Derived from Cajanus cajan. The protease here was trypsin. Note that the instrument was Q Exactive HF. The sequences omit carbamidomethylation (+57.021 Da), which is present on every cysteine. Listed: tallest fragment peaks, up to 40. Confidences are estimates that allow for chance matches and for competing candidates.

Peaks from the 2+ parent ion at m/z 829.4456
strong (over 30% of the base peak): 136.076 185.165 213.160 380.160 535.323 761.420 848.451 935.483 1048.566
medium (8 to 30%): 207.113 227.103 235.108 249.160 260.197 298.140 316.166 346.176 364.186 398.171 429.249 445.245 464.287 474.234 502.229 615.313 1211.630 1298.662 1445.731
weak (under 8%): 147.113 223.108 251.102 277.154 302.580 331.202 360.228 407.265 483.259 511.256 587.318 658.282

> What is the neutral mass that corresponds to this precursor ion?
1656.877 Da, obtained as 2 × (m/z − 1.00728).

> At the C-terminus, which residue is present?
Lysine (K)

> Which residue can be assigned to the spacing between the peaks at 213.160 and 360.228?
Spacing 147.068 -> phenylalanine (F), residue mass 147.068.

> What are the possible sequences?
1. LVFSYISSPEAGFLK: almost certain

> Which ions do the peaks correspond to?
immonium Y at 136.076 | y1 at 147.113 | a2 at 185.165 | internal FS-CO at 207.113 | b2 at 213.160 | internal SY-CO at 223.108 | internal PE at 227.103 | internal FS at 235.108 | internal YI-CO at 249.160 | internal SY at 251.102 | y2 at 260.197 | internal YI at 277.154 | internal PEA at 298.140 | internal SYI-H2O at 346.176 | b3 at 360.228 | internal SYI at 364.186 | internal FSY-H2O at 380.160 | internal FSY at 398.171 | y3 at 407.265 | b4-H2O at 429.249 | y4 at 464.287 | internal PEAGF at 502.229 | internal FSYI at 511.256 | y5 at 535.323 | internal PEAGFL at 615.313 | y7 at 761.420 | y8 at 848.451 | y9 at 935.483 | y10 at 1048.566 | y11 at 1211.630 | y12 at 1298.662 | y13 at 1445.731